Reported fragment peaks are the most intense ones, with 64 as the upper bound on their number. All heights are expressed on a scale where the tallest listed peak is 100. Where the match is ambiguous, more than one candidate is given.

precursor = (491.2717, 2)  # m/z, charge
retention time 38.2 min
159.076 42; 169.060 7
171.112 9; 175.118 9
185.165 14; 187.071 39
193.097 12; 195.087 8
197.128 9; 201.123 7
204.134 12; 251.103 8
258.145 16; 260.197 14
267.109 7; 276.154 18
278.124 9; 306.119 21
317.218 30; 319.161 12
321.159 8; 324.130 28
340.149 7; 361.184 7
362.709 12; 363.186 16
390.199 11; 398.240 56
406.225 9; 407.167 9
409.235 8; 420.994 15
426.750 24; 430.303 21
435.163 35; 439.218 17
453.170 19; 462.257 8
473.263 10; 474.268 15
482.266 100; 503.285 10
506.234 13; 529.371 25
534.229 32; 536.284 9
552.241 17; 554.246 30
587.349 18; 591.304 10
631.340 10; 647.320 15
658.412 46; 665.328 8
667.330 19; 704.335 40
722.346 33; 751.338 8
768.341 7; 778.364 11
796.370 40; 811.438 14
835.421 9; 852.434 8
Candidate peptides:
* EGHEVIGIK: 0.99
Mods: none | Formula: C43H72N12O14 | Calculated monoisotopic mass: 980.5291 Da | Backbone bonds with an ion: 7 of 8 | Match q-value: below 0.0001 | Protein match: ATP-dependent 6-phosphofructokinase (pfkA, O67605) | Residues: 29-37 | Taxon: Aquifex aeolicus | Neutral mass: 980.529 Da | Stretches of unproven order: I8-K9
Fragment ions: 159.076 a2, 169.060 b2-H2O, 171.112 internal-IG, 187.071 b2, 195.087 internal-GH, 260.197 y2, 267.109 internal-HE, 306.119 b3-H2O, 317.218 y3, 324.130 b3, 398.240 y7^2+, 426.750 y8^2+, 430.303 y4, 435.163 b4-H2O, 453.170 b4, 482.266 precursor-H2O^2+, 529.371 y5, 534.229 b5-H2O, 552.241 b5, 647.320 b6-H2O, 658.412 y6, 665.328 b6, 704.335 b7-H2O, 722.346 b7
Another precursor seems to contribute: GEEIDYEK (2+, m/z 491.72): 276.154 y2, 439.218 y3, 554.246 y4, 667.330 y5, 796.370 y6

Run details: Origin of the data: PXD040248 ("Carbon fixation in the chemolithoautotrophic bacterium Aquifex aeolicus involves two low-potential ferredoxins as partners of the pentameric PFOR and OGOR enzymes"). Species of origin: Aquifex aeolicus. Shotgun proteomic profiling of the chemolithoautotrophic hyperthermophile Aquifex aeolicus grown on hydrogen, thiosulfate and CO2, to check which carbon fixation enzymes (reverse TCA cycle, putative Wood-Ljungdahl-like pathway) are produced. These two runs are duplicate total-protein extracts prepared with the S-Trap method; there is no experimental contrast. Cells lysed, total soluble and membrane proteins solubilised in 5% SDS, trypsin digested on S-Trap micro columns; nano-LC C18 (EASY-spray) on Q Exactive Plus, top-10 data-dependent acquisition, Proteome Discoverer/Sequest search. Protease used: trypsin. Fragmentation | HCD.